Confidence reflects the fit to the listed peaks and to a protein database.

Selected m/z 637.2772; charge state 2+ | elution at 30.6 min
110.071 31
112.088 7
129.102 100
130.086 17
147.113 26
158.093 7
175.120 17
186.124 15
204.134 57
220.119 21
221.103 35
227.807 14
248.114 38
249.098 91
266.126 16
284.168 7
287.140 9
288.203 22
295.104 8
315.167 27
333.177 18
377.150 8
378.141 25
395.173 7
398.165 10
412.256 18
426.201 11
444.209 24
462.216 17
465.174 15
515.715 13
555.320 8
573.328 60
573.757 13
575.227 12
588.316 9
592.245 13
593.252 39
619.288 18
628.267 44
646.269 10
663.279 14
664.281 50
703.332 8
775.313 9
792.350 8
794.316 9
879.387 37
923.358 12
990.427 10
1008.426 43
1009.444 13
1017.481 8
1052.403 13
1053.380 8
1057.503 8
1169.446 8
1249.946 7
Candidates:
1) QHESQAMEEGK (confidence 99%)
Modifications: none
Chemical formula: C50H80N16O21S
Calculated mass: 1272.5405 Da
Matched intensity: 69%
Protein: Peptidyl-prolyl cis-trans isomerase FKBP5 (Fkbp5, Q64378)
Protein positions: 441-451
Observed mass: 1272.540 Da
Residues whose order the peaks leave open: Q1-H2, Q5-A6
Explained peaks: imm H at 110.071, y1-H2O at 129.102, y1-NH3 at 130.086, y1 at 147.113, y2-H2O at 186.124, y2 at 204.134, b2-H2O at 248.114, b2-NH3 at 249.098, b2 at 266.126, y3-H2O at 315.167, y3 at 333.177, b3-H2O at 377.150, b3-NH3 at 378.141, b3 at 395.173, b7-NH3^2 at 398.165, y4-H2O at 444.209, y4 at 462.216, b4-NH3 at 465.174, b5-H2O at 592.245, y5 at 593.252, precursor-H2O^2 at 628.267, b6-H2O at 663.279, b6-NH3 at 664.281, y7 at 792.350, b7-H2O at 794.316, y8 at 879.387, b8-H2O at 923.358, y9-H2O at 990.427, y9 at 1008.426, b9-H2O at 1052.403, b9-NH3 at 1053.380

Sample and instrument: Sampled organism(s): Mus musculus. Digestion protease: trypsin. Fragmentation by HCD; spectra measured on Orbitrap Exploris 480.